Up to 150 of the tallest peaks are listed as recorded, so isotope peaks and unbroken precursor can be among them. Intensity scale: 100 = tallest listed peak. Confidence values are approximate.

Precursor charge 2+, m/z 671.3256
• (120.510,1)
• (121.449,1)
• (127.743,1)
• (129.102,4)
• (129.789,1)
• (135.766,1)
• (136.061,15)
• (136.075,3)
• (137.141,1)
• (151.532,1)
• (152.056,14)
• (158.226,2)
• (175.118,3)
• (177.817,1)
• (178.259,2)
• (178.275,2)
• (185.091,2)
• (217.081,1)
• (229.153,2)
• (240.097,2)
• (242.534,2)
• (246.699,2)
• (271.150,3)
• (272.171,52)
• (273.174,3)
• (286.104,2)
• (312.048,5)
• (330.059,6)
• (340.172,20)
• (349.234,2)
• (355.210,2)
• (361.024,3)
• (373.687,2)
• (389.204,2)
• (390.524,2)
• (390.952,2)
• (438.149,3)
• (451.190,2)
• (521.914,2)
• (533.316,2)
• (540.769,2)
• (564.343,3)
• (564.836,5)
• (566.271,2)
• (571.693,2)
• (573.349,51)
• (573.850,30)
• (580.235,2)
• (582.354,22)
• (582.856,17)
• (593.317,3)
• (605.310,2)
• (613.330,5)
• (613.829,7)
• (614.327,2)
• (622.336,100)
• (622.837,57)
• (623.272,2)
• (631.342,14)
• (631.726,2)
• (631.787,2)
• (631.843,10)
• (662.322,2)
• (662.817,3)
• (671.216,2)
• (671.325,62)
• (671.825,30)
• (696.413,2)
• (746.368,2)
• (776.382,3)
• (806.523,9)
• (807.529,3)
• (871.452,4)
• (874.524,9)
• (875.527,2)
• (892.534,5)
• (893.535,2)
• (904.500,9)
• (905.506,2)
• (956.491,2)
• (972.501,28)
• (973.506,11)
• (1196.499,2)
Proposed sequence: RNS[Phospho]PLKLT[Phospho]PR
Est. probability: 0.99
Also possible: -
Modified residues: phosphorylation on S3 and phosphorylation on T8
Precursor error: -0.0 ppm
Explained intensity: 57%
Annotation: y1 +R = 175.118, y2 +P = 272.171, y4 +LT[Phospho] = 566.271, y7 +PLK = 904.500, b2 +RN = 271.150, b3 +S[Phospho] = 438.149, b6 +PLK = 776.382, y3-H3PO4 = 355.210, y7-H3PO4 = 806.523, b3-H3PO4 = 340.172, b7-H2O = 871.452, b8-H3PO4 = 972.501, prec-H3PO4 2+ = 622.336, prec-H2O 2+ = 662.322, prec-NH3 2+ = 662.817, prec 2+ = 671.325, y2 13C = 273.174, prec-H3PO4 2+ 13C = 622.837, prec 2+ 13C = 671.825, y7-H3PO4 13C = 807.529, y7 13C = 905.506, b8-H3PO4 13C = 973.506

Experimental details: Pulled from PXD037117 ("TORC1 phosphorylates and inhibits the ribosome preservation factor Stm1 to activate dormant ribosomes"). Organisms in this study: Saccharomyces cerevisiae and Homo sapiens. Recorded for this sample: extract: phosphopeptides (Fe(III)-IMAC enrichment). Instrument = Orbitrap Fusion Lumos.